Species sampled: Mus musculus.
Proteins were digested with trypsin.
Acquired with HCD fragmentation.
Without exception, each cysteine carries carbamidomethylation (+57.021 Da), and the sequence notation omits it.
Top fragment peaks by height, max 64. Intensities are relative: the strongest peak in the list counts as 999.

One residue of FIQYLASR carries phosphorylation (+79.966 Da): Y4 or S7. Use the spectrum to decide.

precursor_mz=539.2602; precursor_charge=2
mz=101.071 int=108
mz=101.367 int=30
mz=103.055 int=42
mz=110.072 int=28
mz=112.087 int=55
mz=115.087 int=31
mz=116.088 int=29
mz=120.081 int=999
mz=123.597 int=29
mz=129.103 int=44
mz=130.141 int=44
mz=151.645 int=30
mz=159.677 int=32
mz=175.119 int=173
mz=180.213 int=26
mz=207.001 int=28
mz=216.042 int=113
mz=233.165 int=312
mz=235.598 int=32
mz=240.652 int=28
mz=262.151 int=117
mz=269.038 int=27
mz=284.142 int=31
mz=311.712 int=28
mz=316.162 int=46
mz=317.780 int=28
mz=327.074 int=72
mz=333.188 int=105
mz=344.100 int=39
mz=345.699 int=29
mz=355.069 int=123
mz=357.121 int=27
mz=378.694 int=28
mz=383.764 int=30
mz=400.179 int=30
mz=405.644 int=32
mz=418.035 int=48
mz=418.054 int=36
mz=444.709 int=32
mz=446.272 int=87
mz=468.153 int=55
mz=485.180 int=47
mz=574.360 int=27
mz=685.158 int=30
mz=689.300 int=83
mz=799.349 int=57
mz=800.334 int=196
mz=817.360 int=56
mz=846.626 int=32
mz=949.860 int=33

The modification is assigned to Y4: FIQY(ph)LASR. Evidence: y2 at 262.151, y3 at 333.188 and y4 at 446.272. Fits Y4. Does not fit S7.

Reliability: confident
Peak annotations: 175.119 (y1), 262.151 (y2), 333.188 (y3), 446.272 (y4), 689.300 (y5), 817.360 (y6), 316.162 (y3-NH3), 800.334 (y6-NH3), 400.179 (y6-H2O 2+), 799.349 (b6-NH3), 233.165 (a2), 357.121 (int. Y(ph)L), 485.180 (int. IQY(ph)), 101.071 (imm. Q), 112.087 (imm. R-NH3), 120.081 (imm. F), 216.042 (imm. Y(ph))